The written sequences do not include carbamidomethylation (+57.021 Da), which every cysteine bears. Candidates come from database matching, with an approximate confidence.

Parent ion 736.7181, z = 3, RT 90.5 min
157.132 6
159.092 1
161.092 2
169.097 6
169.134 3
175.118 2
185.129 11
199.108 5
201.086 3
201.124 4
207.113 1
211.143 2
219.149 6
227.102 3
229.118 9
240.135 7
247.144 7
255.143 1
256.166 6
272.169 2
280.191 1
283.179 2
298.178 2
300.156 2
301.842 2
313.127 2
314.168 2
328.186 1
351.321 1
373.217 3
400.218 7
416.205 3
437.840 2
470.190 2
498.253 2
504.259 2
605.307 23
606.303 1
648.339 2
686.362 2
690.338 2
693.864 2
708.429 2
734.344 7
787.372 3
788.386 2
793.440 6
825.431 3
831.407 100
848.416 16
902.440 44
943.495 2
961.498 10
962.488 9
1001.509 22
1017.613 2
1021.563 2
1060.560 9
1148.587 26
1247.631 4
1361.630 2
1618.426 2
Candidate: LAAYSAAAELVFVAPETMTPR
Confidence: 99%
Modified residues: none
Share of listed intensity explained: 78%
Protein match: eIF-2-alpha kinase activator GCN1 (SMACR_07644, A0A8S8ZWV6)
Taxon: Sordaria macrospora
Order taken from the database: L1-A2, Y4-A7, A8-E9
Marked peaks: 175.118 is y1 | 272.169 is y2 | 373.217 is y3 | 504.259 is y4 | 605.307 is y5 | 734.344 is y6 | 831.407 is y7 | 416.205 is y7 2+ | 902.440 is y8 | 1001.509 is y9 | 1148.587 is y10 | 1247.631 is y11 | 185.129 is b2 | 256.166 is b3 | 648.339 is b7 | 848.416 is b9 | 961.498 is b10 | 1060.560 is b11 | 255.143 is y2-NH3 | 943.495 is b10-H2O | 157.132 is a2 | 169.097 is internal-AP | 199.108 is internal-TP | 201.086 is internal-AE | 219.149 is internal-VF-CO | 227.102 is internal-PE | 247.144 is internal-VF

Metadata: In terms of species, the sample is from Sordaria macrospora. The sample: strain: R19027 (wild type); genotype: wild type; genome: PRJNA391581; material: mycelium; time: 7 days; medium: BMM liquid medium; method: trypsin digestion, pH 8. Enzyme: trypsin.